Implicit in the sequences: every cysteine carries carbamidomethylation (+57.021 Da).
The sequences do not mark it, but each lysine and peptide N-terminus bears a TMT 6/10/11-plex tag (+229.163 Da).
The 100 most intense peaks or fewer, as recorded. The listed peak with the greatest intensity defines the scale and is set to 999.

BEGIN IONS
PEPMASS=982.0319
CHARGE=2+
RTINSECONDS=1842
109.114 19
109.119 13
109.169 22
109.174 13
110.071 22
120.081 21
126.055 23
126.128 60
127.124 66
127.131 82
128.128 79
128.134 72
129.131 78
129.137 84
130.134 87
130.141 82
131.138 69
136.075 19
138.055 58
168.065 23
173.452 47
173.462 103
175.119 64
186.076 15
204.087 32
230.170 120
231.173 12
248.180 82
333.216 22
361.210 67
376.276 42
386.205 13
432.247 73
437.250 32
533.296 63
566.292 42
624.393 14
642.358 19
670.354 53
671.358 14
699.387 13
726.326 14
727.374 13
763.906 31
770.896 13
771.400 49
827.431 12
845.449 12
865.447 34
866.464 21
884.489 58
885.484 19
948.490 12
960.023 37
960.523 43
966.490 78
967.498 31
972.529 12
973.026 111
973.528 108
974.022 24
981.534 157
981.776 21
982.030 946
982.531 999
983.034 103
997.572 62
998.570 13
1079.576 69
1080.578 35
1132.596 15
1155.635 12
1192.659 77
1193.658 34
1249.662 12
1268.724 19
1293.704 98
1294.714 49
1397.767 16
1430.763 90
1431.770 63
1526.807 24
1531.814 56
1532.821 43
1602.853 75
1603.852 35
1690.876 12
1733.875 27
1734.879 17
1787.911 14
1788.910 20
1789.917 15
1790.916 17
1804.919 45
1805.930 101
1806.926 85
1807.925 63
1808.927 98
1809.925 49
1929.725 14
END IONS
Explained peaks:
175.119 y1
437.250 y3
566.292 y4
865.447 y7
966.490 y8
1079.576 y9
1192.659 y10
1293.704 y11
1430.763 y12
1531.814 y13
1602.853 y14
361.210 b1
432.247 b2
533.296 b3
670.354 b4
771.400 b5
884.489 b6
997.572 b7
1155.635 b9
1268.724 b10
1397.767 b11
699.387 b11++
1526.807 b12
763.906 b12++
845.449 b13++
948.490 y8-H2O
333.216 a1
642.358 a4
973.026 parent-H2O++
982.030 parent++
110.071 immonium H
136.075 immonium Y
230.170 cleaved tag
126.128 reporter ion
127.124 reporter ion
127.131 reporter ion
128.128 reporter ion
128.134 reporter ion
129.131 reporter ion
129.137 reporter ion
130.134 reporter ion
130.141 reporter ion
131.138 reporter ion
231.173 cleaved tag isotope
671.358 b4 isotope
885.484 b6 isotope
967.498 y8 isotope
973.528 parent-H2O++ isotope
974.022 parent-H2O++ 2nd isotope
982.531 parent++ isotope
983.034 parent++ 2nd isotope
998.570 b7 isotope
1080.578 y9 isotope
1193.658 y10 isotope
1294.714 y11 isotope
1431.770 y12 isotope
1532.821 y13 isotope
1603.852 y14 isotope
Leading candidate: MATHTLITGLEEYVR [near certain, 99%]
Mods: only the fixed ones; Molecular formula: C84[13C]4H144N21[15N]O26S; Calculated monoisotopic mass: 1962.0447 Da; Backbone bonds with an ion: 14 of 14; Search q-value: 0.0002; Protein match: Large proline-rich protein BAG6 (BAG6, P46379); Position in protein: 806-820; Order not fixed by the main ion series: none

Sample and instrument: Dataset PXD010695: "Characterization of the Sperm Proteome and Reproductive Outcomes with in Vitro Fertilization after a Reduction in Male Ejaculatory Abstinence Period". Taxonomy: Homo sapiens. The sample: material: sperm from semen; clinical group: normal. Cleavage enzyme: trypsin. MS2 spectra: HCD, acquired on Orbitrap Fusion.